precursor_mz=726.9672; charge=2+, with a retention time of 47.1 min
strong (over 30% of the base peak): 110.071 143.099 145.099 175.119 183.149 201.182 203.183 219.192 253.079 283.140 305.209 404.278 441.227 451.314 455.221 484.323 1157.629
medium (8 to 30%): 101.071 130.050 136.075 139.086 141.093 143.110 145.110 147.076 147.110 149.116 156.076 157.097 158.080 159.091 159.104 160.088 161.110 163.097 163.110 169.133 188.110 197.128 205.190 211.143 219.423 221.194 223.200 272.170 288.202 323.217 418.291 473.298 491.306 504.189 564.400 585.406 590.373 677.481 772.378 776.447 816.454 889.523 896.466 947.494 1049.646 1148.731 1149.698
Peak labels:
y1+ 451.314
y2+ 564.400
y3+ 677.481
y7+ 1049.646
b1+ 404.278
b2+ 491.306
b3+ 590.373
b5+ 776.447
b6+ 889.523
b2-H2O+ 473.298
whole tag 305.209
What it could be:
* [+304.2054]-VSVADLLK[+304.2054]	99%
PTMs: an iTRAQ 8-plex tag on the N-terminus and an iTRAQ 8-plex tag on K8 | Elemental formula: C52[13C]14H117N15[15N]2O18 | Mass error: +1.8 ppm | Explained intensity: 19% | Bonds covered: 6 of 7 | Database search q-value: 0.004 | Taxon: Penaeus vannamei | Observed mass: 1451.920 Da | Stretches of unproven order: A4-D5

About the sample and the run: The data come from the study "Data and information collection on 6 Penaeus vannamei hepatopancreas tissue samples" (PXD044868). The biological source of the sample is Penaeus vannamei. Conditions of this sample: material: hepatopancreas; treatment: white spot syndrome virus infection; time: 12 h post infection. The proteins had been digested by trypsin. MS used: Q Exactive HF.